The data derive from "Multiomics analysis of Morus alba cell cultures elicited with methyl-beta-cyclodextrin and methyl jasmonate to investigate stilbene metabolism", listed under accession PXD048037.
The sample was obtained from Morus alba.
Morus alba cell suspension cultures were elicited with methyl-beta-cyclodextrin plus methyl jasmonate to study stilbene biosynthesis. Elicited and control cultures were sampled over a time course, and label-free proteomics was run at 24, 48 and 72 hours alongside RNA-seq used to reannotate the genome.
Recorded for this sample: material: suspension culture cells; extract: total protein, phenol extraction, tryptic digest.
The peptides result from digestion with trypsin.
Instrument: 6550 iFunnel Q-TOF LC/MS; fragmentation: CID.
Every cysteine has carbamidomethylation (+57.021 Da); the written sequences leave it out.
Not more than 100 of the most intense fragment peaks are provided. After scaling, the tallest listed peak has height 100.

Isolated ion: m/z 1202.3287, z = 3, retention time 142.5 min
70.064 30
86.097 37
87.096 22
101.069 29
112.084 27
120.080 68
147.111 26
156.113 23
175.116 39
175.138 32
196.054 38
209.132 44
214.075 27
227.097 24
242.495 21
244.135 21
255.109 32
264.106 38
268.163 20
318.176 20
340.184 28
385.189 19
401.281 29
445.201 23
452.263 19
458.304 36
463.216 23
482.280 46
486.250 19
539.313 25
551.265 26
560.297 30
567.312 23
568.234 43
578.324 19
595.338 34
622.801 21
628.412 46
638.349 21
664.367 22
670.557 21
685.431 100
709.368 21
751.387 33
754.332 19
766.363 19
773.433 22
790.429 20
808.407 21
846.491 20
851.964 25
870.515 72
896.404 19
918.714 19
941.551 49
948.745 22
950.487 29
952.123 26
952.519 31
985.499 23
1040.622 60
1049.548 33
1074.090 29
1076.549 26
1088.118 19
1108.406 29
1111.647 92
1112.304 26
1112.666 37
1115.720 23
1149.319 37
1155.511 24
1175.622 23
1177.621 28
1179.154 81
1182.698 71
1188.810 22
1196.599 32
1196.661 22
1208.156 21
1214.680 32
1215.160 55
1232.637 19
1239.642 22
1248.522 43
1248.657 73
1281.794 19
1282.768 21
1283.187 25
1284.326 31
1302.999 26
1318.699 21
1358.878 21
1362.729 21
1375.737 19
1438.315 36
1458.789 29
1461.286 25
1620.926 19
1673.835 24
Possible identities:
  GILGFEYGIVQAPLGPDISGPELVAAVANAGGLGLLR, 90%
PTMs: none; Calculated monoisotopic mass: 3603.9665 Da; Matched intensity: 38%; Source protein: Putative nitronate monooxygenase (L484_010808, W9SAP4); Protein positions: 5-41; Precursor neutral mass: 3603.964 Da
Peak labels:
| m/z | ion |
|---|---|
| 685.431 | y7 |
| 1111.647 | y12 |
| 1179.154 | y25++ |
| 1248.657 | b12 |
| 870.515 | y9 |
| 1182.698 | y13 |
| 120.080 | immonium F |
| 1040.622 | y11 |
| 941.551 | y10 |
| 628.412 | y6 |
| 175.116 | y1 |
| 86.097 | immonium L/I |
| 458.304 | y4 |
| 1049.548 | b10 |
| 1214.680 | y26++ |
| 70.064 | immonium P |
| 1074.090 | y23++ |
| 401.281 | y3 |
| 950.487 | b9 |
| 1458.789 | b14 |
| 1177.621 | b11 |
| 340.184 | int(PEL) |
| 463.216 | int(EYGI) |
| 1196.661 | prec-NH3+++ |
| 268.163 | int(PLG) |
| 1620.926 | y17 |